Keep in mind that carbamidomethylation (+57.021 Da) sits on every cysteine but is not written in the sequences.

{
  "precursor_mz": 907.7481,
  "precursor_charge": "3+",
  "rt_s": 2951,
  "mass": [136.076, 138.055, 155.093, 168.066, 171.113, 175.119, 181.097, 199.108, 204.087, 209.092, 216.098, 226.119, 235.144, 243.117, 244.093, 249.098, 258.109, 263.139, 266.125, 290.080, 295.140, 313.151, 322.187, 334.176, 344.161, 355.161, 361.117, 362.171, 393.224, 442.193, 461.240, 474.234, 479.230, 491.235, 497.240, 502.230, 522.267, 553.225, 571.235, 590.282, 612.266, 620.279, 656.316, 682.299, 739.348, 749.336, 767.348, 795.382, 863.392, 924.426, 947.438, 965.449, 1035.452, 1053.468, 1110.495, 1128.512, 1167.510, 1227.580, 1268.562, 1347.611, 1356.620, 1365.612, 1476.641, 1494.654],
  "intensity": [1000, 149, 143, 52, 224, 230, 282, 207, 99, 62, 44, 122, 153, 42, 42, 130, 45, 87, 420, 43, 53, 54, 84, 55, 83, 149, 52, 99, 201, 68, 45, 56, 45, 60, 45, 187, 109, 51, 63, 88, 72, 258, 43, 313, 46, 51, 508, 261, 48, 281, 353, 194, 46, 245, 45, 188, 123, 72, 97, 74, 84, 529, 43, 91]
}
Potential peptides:
1. HQPQEFPTYVEPTNEEICEAFR (almost certain)
Modified residues: only the fixed ones | Theoretical neutral mass: 2720.2177 Da | Share of listed intensity explained: 90% | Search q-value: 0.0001
Ions assigned: 136.076 -> imm. Y | 1365.612 -> y_11 | 767.348 -> b_6 | 266.125 -> b_2 | 947.438 -> b_8-H2O | 682.299 -> y_5 | 181.097 -> PT-H2O internal | 924.426 -> y_7 | 795.382 -> y_6 | 620.279 -> b_5 | 1053.468 -> y_8 | 175.119 -> y_1 | 171.113 -> PT-CO internal | 199.108 -> PT internal | 393.224 -> y_3 | 965.449 -> b_8 | 1128.512 -> b_9 | 502.230 -> PQEF internal | 235.144 -> YV-CO internal | 355.161 -> PQE internal | 249.098 -> b_2-NH3 | 1167.510 -> y_9 | 226.119 -> QP internal | 522.267 -> y_4 | 362.171 -> PTY internal | 1268.562 -> y_10 | 1494.654 -> y_12 | 590.282 -> PTYVE internal | 263.139 -> YV internal | 322.187 -> y_2 | 1356.620 -> b_11 | 344.161 -> PTY-H2O internal | 1347.611 -> y_11-H2O | 1227.580 -> b_10 | 442.193 -> EPTN internal | 571.235 -> PTNEE internal | 491.235 -> b_4 | 313.151 -> PTN internal | 295.140 -> PTN-H2O internal | 361.117 -> CEA internal | 749.336 -> b_6-H2O | 1035.452 -> y_8-H2O | 739.348 -> a_6 | 258.109 -> QE internal | 1110.495 -> b_9-H2O | 461.240 -> PTYV internal | 216.098 -> TN internal | 290.080 -> CE internal | 1476.641 -> y_12-H2O | 244.093 -> NE internal

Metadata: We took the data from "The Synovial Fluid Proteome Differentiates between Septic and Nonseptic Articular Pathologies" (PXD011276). Sample organism: Equus caballus. Recorded for this sample: material: synovial fluid; health: healthy; collection: post mortem, abattoir; extract: ProteoMiner low-abundance protein enrichment, on-bead tryptic digest. Peptides were generated by digestion with trypsin. Measured on Q Exactive.